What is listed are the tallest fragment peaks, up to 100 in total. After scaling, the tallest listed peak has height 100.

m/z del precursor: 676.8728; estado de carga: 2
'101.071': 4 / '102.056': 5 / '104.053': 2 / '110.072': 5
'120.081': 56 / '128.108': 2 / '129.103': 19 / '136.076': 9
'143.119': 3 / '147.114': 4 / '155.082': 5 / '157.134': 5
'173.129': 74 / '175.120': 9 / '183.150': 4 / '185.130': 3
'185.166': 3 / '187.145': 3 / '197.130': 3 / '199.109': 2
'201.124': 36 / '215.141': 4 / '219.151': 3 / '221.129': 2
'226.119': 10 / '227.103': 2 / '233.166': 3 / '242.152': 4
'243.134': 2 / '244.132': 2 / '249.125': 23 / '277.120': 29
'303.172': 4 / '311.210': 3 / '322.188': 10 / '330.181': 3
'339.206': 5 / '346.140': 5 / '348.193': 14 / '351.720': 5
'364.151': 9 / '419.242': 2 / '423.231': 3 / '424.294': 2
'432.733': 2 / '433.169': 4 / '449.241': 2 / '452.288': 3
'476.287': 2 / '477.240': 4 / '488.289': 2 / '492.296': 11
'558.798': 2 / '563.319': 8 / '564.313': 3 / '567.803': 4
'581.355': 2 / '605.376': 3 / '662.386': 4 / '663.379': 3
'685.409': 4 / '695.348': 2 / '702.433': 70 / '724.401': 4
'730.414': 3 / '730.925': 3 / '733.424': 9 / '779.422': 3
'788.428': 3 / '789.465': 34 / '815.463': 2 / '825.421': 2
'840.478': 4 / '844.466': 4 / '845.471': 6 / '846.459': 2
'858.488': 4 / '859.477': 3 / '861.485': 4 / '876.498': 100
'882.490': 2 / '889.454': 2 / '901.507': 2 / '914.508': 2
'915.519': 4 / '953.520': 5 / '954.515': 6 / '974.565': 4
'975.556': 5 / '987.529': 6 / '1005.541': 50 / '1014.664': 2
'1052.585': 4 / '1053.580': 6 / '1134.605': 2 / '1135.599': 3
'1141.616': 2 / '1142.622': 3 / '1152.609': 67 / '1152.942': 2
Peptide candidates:
1) SIFESSPLGIFR: strong
Modifications: none | Elemental formula: C63H97N15O18 | Calculated monoisotopic mass: 1351.7136 Da | Matched intensity: 71% | Cleavages seen: 9 of 11 | Organism: Nitratidesulfovibrio vulgaris | Measured neutral mass: 1351.731 Da
Marked peaks:
102.056  Imm-E
120.081  Imm-F
173.129  a_2
175.120  y_1
201.124  b_2
249.125  internal-FE-CO
277.120  internal-FE
322.188  y_2
330.181  b_3-H2O
346.140  internal-FES-H2O
348.193  b_3
351.720  y_6^2+
364.151  internal-FES
449.241  a_4
477.240  b_4
492.296  y_4
567.803  y_10-H2O^2+
605.376  y_5
685.409  y_6-NH3
702.433  y_6
789.465  y_7
858.488  y_8-H2O
859.477  y_8-NH3
876.498  y_8
987.529  y_9-H2O
1005.541  y_9
1134.605  y_10-H2O
1135.599  y_10-H2O iso1
1152.609  y_10

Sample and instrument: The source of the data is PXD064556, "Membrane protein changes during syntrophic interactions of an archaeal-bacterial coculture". The study covers Nitratidesulfovibrio vulgaris str. Hildenborough and Methanococcus maripaludis S2. Conditions of this sample: material: whole cells; medium: CCMA medium, anaerobic, 37 °C; time: stationary phase. Proteins were proteolysed with trypsin. MS/MS on Orbitrap Exploris 480, fragmentation by HCD.